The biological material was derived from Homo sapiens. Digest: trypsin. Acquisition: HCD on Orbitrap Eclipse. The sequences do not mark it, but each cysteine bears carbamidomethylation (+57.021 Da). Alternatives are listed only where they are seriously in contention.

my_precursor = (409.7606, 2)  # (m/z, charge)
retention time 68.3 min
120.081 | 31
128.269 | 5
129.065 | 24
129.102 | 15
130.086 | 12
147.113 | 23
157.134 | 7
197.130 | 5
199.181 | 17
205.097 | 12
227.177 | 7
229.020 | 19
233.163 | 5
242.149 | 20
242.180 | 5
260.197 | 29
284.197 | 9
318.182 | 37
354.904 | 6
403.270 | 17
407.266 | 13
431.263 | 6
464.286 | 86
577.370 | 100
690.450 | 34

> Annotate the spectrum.
m/z 147.113: y1 +K
m/z 260.197: y2 +I
m/z 407.266: y3 +F
m/z 464.286: y4 +G
m/z 577.370: y5 +I
m/z 690.450: y6 +I
m/z 129.065: b2 +GA
m/z 242.149: b3 +I
m/z 129.102: y1-H2O
m/z 130.086: y1-NH3
m/z 199.181: int(II-CO)
m/z 205.097: int(GF)
m/z 227.177: int(II)
m/z 284.197: int(IIG)
m/z 318.182: int(IGF)
m/z 431.263: int(IIGF)
m/z 120.081: imm. F

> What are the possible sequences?
GAIIGFIK, probability 99%

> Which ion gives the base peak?
The signal at m/z 577.370 is annotated y5: the last 5 residues (IGFIK), charge 1+.